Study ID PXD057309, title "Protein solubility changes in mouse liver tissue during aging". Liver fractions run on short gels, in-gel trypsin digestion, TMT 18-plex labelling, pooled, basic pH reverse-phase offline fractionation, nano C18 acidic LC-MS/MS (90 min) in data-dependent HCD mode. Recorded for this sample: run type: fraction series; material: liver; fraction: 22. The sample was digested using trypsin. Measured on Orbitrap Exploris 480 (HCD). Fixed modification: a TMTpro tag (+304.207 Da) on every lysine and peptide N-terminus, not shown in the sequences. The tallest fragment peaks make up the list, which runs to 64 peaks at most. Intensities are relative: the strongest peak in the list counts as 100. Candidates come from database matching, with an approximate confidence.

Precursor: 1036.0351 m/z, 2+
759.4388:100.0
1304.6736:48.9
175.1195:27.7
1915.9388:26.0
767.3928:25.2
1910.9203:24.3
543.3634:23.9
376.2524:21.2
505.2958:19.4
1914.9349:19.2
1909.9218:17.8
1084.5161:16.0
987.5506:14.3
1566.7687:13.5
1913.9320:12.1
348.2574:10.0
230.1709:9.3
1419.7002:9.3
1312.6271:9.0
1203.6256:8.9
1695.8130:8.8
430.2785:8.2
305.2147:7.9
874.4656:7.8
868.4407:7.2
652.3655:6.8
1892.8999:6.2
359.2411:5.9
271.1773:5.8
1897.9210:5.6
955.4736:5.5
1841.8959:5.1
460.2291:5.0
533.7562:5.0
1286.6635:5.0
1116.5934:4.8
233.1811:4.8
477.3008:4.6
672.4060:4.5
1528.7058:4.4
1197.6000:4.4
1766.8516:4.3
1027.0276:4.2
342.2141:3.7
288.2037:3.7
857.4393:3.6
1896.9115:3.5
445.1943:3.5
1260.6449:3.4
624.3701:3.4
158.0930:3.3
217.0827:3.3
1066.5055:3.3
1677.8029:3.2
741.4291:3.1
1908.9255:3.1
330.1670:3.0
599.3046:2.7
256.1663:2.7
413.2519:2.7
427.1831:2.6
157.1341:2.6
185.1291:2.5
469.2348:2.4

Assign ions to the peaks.
175.1195 → y1 +R
288.2037 → y2 +L
359.2411 → y3 +A
430.2785 → y4 +A
543.3634 → y5 +I
672.4060 → y6 +E
759.4388 → y7 +S
874.4656 → y8 +D
987.5506 → y9 +I
1116.5934 → y10 +E
1203.6256 → y11 +S
1304.6736 → y12 +T
1419.7002 → y13 +D
1566.7687 → y14 +F
1695.8130 → y15 +E
376.2524 → b1 +A
505.2958 → b2 +E
652.3655 → b3 +F
767.3928 → b4 +D
868.4407 → b5 +T
955.4736 → b6 +S
1084.5161 → b7 +E
1197.6000 → b8 +I
1312.6271 → b9 +D
1528.7058 → b11 +SE
158.0930 → y1-NH3
271.1773 → y2-NH3
342.2141 → y3-NH3
413.2519 → y4-NH3
741.4291 → y7-H2O
857.4393 → y8-NH3
1286.6635 → y12-H2O
1677.8029 → y15-H2O
1066.5055 → b7-H2O
348.2574 → a1
477.3008 → a2
624.3701 → a3
1027.0276 → p-H2O++
157.1341 → int IA-CO
185.1291 → int IA
217.0827 → int DT
256.1663 → int IAA
330.1670 → int SEI
445.1943 → int SEID
305.2147 → intact tag

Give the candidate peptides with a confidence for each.
AEFDTSEIDSEIAALR (near certain, 99%)

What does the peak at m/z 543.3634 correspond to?
m/z 543.3634 is labelled y5, which refers to the last 5 residues (IAALR), charge 1+.

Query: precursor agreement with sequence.
The expected m/z is 1036.0294, making the error +5.5 ppm.